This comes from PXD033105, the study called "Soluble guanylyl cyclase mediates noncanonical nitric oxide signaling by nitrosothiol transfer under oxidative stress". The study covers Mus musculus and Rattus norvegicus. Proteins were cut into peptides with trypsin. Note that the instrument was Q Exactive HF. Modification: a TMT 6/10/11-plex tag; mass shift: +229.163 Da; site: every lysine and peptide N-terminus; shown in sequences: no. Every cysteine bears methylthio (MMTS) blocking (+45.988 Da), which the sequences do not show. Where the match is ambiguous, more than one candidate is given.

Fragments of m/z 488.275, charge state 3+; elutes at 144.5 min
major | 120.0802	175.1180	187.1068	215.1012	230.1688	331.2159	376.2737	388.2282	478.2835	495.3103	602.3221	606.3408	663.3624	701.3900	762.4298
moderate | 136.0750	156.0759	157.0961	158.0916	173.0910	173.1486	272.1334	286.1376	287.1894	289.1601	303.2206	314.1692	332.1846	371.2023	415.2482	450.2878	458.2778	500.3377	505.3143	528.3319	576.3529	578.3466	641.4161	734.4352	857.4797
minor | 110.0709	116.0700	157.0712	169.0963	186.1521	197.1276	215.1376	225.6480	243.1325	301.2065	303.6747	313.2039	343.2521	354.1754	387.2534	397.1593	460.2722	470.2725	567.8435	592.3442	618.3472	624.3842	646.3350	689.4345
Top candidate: TFQGVVDVVNR
Confidence: 0.99
Modified residues: only the fixed ones | Elemental formula: C62[13C]4H108N17[15N]O19 | Matched intensity: 69% | Protein: Ribosome-releasing factor 2, mitochondrial (Gfm2, Q5BJP6) | Protein positions: 231-241
Annotated peaks: {"175.1180": "y1", "289.1601": "y2", "388.2282": "y3", "602.3221": "y5", "701.3900": "y6", "857.4797": "y8", "331.2159": "b1", "478.2835": "b2", "606.3408": "b3", "663.3624": "b4", "762.4298": "b5", "158.0916": "y1-NH3", "272.1334": "y2-NH3", "371.2023": "y3-NH3", "470.2725": "y4-NH3", "460.2722": "b2-H2O", "646.3350": "b4-NH3", "303.2206": "a1", "450.2878": "a2", "578.3466": "a3", "734.4352": "a5", "157.0961": "int(GV)", "187.1068": "int(VD-CO)", "215.1012": "int(VD)", "314.1692": "int(VVD)", "120.0802": "Imm-F", "230.1688": "whole tag"}